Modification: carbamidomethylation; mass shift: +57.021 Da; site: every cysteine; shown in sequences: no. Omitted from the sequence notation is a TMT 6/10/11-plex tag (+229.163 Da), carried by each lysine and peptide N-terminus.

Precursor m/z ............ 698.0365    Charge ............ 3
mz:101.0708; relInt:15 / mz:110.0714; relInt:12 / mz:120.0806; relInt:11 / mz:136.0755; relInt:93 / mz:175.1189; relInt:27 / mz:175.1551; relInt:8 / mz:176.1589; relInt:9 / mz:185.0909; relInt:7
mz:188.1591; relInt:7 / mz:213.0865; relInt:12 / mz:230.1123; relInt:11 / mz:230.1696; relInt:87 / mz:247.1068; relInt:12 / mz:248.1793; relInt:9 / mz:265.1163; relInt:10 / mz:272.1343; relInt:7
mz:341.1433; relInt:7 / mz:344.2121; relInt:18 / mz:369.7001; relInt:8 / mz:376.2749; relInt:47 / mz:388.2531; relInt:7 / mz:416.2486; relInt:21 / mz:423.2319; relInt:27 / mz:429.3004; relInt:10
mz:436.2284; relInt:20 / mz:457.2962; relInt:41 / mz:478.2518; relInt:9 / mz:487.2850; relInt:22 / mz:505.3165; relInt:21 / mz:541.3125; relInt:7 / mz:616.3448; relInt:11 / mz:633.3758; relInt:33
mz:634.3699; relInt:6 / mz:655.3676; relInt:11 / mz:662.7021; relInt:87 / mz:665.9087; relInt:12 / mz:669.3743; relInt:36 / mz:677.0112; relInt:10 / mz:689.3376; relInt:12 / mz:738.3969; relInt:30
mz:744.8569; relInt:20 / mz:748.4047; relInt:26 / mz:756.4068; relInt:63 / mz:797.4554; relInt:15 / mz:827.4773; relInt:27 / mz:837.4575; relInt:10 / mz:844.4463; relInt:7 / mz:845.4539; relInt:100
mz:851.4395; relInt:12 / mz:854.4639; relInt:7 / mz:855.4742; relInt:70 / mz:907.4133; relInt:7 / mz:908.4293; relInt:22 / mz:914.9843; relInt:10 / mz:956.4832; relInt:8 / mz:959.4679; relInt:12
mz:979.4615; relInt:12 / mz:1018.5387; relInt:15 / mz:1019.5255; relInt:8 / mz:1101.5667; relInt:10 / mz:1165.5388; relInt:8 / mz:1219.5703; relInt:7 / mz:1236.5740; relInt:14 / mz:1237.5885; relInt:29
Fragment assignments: y1 376.2749, y2 505.3165, y3 633.3758, y4 748.4047, y5 845.4539, y5^2 423.2319, b1 344.2121, b2 457.2962, b4 669.3743, b5 756.4068, b6 855.4742, b7 1018.5387, y3-17 616.3448, y6-17 956.4832, y6-18^2 478.2518, b5-18 738.3969, b6-18 837.4575, b8-18 1101.5667, a2 429.3004, a6 827.4773, PD-28 internal 185.0909, PD internal 213.0865, TQ internal 230.1123, YT-18 internal 247.1068, YT internal 265.1163, QPD internal 341.1433, imm Q 101.0708, imm Y 136.0755, cleaved tag 230.1696
Likeliest peptide: NLPDSVYTQPDQEK
Reliability: 0.99
Mods: only the fixed ones; Molecular formula: C86[13C]8H148N20[15N]2O31; Calculated mass: 2091.0890 Da; Mass error: -0.6 ppm; Explained intensity: 63%; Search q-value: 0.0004; Species: Gallus gallus; Observed mass: 2091.088 Da

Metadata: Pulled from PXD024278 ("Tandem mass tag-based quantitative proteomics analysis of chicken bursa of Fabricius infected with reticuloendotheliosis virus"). The sample comes from Gallus gallus. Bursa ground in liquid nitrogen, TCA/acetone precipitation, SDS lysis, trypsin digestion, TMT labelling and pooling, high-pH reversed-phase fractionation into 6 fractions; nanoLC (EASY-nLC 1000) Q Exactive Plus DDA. Conditions of this sample: strain: specific-pathogen-free chicken; material: bursa of Fabricius; fraction: 5. Enzyme used for proteolysis: trypsin. Instrument = Q Exactive Plus; fragmentation = HCD.